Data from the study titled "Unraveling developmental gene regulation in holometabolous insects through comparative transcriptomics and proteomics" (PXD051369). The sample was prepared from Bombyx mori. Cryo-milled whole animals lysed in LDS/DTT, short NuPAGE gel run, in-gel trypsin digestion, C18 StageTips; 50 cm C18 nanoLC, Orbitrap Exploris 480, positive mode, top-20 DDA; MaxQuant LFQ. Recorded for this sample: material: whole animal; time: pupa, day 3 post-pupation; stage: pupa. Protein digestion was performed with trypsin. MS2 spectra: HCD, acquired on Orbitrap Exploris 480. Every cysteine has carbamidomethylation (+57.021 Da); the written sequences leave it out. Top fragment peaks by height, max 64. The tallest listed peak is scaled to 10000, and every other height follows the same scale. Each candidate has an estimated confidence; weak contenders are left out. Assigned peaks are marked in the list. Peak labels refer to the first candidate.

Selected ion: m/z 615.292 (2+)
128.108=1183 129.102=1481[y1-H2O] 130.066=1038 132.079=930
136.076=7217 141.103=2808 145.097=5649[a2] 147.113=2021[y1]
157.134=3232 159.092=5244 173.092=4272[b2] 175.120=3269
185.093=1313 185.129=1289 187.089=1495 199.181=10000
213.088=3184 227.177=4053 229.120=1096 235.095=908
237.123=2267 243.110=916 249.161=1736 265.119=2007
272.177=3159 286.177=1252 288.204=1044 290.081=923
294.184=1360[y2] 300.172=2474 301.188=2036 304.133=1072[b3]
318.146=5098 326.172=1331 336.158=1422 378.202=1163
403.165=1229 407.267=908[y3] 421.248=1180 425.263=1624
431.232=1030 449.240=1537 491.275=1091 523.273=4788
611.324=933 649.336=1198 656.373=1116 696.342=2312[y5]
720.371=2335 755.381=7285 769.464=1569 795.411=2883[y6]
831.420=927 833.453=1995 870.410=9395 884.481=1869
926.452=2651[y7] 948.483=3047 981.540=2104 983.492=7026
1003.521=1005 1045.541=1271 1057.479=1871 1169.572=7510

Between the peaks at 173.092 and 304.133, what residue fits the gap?
The match is methionine (M): gap 131.041, residue mass 131.040.

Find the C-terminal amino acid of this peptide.
That is lysine (K).

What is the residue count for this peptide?
The peptide has 10 residues.

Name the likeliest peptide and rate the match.
TAMMVCELFK, 99%
Apparently also in the isolation window: ILATYIWIDGSGEHLR, 3+, precursor 615.33. Ions: y1 175.12, b2 227.18, y2 288.20, y3 425.26, y5 611.32, y7 755.38, y8 870.41, y9 983.49, y10 1169.57